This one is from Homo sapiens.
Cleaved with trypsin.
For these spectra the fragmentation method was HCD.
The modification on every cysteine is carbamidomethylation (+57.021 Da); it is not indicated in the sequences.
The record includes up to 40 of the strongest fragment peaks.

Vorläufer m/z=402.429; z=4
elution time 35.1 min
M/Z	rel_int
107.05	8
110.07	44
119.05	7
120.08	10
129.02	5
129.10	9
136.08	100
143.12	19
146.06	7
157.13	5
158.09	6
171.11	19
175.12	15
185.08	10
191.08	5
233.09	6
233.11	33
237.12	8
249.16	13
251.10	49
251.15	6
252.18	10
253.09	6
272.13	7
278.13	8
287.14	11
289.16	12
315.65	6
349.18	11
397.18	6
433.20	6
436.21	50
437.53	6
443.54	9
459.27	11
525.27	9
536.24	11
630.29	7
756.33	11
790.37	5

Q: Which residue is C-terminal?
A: R (arginine).

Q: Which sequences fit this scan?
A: DYTYRDYGHSSSR (99%)

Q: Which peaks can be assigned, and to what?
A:
110.07 Imm-H
136.08 Imm-Y
158.09 y1-NH3
175.12 y1
251.10 a2
272.13 int(RD)
278.13 y5-H2O^2+
287.14 y5^2+
315.65 y6^2+
349.18 y3
397.18 y7^2+
436.21 y4
443.54 y11^3+
536.24 int(TYRD)
630.29 y6

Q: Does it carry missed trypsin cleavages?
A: The chain stayed uncut after R5, which makes 1.

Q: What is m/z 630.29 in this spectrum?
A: The signal at m/z 630.29 corresponds to y6, namely the last 6 residues (GHSSSR), charge 1+.

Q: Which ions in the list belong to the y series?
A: y1, y3, y4, y5, y6, y7 and y11.